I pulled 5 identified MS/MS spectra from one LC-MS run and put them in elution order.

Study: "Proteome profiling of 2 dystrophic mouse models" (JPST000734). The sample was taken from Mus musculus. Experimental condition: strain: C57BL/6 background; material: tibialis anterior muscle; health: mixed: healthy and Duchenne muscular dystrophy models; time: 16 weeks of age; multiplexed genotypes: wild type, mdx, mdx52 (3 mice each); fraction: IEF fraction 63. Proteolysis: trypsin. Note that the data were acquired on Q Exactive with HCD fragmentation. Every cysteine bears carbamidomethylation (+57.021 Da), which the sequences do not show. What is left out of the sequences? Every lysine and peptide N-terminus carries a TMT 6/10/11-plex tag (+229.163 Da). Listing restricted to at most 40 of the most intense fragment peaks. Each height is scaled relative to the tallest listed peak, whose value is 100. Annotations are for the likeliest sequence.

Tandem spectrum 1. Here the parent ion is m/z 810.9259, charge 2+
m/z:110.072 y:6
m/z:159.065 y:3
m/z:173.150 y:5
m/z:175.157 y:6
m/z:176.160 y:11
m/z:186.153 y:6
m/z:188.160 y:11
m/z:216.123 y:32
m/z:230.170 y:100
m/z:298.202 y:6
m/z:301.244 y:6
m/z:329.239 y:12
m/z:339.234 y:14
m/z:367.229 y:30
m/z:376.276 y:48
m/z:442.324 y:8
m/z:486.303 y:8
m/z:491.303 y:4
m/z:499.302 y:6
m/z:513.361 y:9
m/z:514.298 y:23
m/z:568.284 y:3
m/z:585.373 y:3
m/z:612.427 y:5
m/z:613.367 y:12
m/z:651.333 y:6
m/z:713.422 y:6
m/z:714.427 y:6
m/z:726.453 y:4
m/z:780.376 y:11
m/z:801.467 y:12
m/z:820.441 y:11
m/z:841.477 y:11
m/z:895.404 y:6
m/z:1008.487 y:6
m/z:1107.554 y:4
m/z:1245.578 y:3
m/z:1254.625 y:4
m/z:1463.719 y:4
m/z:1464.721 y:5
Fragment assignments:
y_1+ +K 376.276
y_2+ +D 491.303
y_3+ +C 651.333
y_4+ +E 780.376
y_5+ +D 895.404
y_6+ +L 1008.487
y_7+ +V 1107.554
y_8+ +F 1254.625
b_1+ +H 367.229
b_2+ +F 514.298
b_3+ +V 613.367
b_4+ +L 726.453
b_5+ +D 841.477
b_8+ +ECD 1245.578
a_1+ 339.234
a_2+ 486.303
a_3+ 585.373
Imm-H 110.072
intact tag 230.170
Candidate: HFVLDECDK, probability 0.99

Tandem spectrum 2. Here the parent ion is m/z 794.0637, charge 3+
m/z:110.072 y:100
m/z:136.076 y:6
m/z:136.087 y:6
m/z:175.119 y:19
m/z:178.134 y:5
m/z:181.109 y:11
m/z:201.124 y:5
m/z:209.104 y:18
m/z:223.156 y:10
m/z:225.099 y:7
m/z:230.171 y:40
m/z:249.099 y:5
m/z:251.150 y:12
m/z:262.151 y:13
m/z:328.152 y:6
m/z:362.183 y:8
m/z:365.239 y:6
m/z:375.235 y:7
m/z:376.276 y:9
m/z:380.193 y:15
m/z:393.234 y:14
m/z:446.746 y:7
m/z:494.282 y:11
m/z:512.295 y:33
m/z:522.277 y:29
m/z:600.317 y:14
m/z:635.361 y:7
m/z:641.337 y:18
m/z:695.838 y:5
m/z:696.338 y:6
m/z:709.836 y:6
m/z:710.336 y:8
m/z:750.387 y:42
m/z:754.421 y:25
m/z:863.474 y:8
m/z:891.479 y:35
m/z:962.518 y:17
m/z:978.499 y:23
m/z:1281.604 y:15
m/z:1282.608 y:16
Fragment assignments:
y_1+ +R 175.119
y_2+ +S 262.151
y_3+ +I 375.235
y_4+ +H 512.295
y_5+ +E 641.337
y_6+ +L 754.421
y_7+ +H 891.479
y_8+ +A 962.518
b_1+ +Y 393.234
b_2+ +E 522.277
b_3+ +I 635.361
b_4+ +D 750.387
b_5+ +L 863.474
b_6+ +D 978.499
b_9+ +TSD 1281.604
b_10++ +H 709.836
a_1+ 365.239
a_2+ 494.282
HA-CO internal 181.109
IS internal 201.124
HA internal 209.104
HL-CO internal 223.156
HL internal 251.150
HLE-H2O internal 362.183
HLE internal 380.193
Imm-H 110.072
Imm-Y 136.076
intact tag 230.171
b_10++ 13C 710.336
b_9+ 13C 1282.608
Candidate: YEIDLDTSDHAHLEHISR, probability 0.99

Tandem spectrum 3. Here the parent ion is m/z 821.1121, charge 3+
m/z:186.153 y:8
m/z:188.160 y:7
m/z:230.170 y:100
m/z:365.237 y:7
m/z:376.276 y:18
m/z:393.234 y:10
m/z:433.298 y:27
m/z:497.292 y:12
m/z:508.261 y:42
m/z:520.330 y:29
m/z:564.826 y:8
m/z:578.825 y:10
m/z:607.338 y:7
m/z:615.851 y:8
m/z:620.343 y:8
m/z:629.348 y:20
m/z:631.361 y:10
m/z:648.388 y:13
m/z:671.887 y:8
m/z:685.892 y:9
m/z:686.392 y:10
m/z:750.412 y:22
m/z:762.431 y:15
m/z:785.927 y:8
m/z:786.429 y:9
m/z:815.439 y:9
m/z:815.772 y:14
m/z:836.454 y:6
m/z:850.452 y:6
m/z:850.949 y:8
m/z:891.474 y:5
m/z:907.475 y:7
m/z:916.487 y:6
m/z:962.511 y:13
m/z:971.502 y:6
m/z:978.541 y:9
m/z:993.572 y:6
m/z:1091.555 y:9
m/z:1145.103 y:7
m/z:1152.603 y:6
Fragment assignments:
y_1+ +K 376.276
y_2+ +G 433.298
y_3+ +S 520.330
y_4+ +Q 648.388
y_5+ +N 762.431
y_6+ +E 891.474
y_7+ +A 962.511
y_8+ +E 1091.555
b_1+ +Y 393.234
b_2+ +D 508.261
b_5+ +AGK 993.572
b_5++ 497.292
b_6++ +Y 578.825
b_7++ +T 629.348
b_8++ +I 685.892
b_9++ +E 750.412
b_10++ +A 785.927
b_11++ +E 850.452
b_12++ +N 907.475
b_13++ +Q 971.502
y_4-NH3+ 631.361
b_7-H2O++ 620.343
a_1+ 365.237
parent-NH3+++ 815.439
intact tag 230.170
b_8++ 13C 686.392
b_10++ 13C 786.429
parent-NH3+++ 13C 815.772
b_11++ 13C 850.949
Candidate: YDAGKYTIEAENQSGK, probability 0.99

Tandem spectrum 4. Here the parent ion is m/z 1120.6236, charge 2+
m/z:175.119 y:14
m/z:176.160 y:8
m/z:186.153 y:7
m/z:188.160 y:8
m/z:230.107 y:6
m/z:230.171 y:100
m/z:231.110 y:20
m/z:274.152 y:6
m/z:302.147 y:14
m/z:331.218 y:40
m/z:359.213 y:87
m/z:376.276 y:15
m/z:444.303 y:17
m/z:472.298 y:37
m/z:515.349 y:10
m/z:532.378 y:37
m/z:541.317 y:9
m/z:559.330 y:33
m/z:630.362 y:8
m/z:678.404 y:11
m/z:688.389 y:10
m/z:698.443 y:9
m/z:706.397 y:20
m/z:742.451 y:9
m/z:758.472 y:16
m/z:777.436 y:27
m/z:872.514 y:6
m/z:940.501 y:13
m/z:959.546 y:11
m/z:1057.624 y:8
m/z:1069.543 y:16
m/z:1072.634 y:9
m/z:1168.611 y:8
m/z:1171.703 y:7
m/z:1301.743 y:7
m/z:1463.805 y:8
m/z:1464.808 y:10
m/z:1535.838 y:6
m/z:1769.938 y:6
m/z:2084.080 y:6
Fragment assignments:
y_1+ +R 175.119
y_2+ +K 532.378
y_4+ +PE 758.472
y_5+ +N 872.514
y_6+ +S 959.546
y_7+ +L 1072.634
y_8+ +V 1171.703
y_10+ +YE 1463.805
b_1+ +E 359.213
b_2+ +I 472.298
b_3+ +S 559.330
b_4+ +F 706.397
b_5+ +A 777.436
b_6+ +Y 940.501
b_7+ +E 1069.543
b_8+ +V 1168.611
y_2-NH3+ 515.349
b_3-H2O+ 541.317
b_4-H2O+ 688.389
a_1+ 331.218
a_2+ 444.303
a_4+ 678.404
intact tag 230.171
y_10+ 13C 1464.808
Candidate: EISFAYEVLSNPEKR, probability 0.99

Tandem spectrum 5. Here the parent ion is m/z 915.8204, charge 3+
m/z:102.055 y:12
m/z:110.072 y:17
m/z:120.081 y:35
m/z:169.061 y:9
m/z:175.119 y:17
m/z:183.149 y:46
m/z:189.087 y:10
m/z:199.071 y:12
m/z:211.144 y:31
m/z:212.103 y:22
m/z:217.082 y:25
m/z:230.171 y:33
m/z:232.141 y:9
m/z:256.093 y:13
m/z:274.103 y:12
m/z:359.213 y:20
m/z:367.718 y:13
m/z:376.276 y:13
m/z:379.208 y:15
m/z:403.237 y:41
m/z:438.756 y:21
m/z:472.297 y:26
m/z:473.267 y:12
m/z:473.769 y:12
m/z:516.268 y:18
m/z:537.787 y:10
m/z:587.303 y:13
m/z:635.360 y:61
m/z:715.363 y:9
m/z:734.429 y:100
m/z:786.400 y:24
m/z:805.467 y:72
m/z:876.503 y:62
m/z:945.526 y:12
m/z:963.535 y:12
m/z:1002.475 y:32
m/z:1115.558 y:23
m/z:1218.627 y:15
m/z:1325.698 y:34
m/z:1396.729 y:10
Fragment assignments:
y_1+ +R 175.119
y_2+ +G 232.141
y_3+ +F 379.208
y_4+ +H 516.268
y_5+ +A 587.303
y_6+ +Q 715.363
y_7+ +A 786.400
y_9+ +SE 1002.475
y_10+ +L 1115.558
y_12+ +PI 1325.698
y_13+ +A 1396.729
b_1+ +E 359.213
b_2+ +L 472.297
b_3+ +Y 635.360
b_4+ +V 734.429
b_5+ +A 805.467
b_6+ +A 876.503
b_7+ +S 963.535
b_7-H2O+ 945.526
b_10-H2O+ 1218.627
PI-CO internal 183.149
SE-CO internal 189.087
SE-H2O internal 199.071
PI internal 211.144
SE internal 217.082
SEG-H2O internal 256.093
SEG internal 274.103
Imm-E 102.055
Imm-H 110.072
Imm-F 120.081
intact tag 230.171
Candidate: ELYVAASEGSIAPILSEAQAHFGR, probability 0.99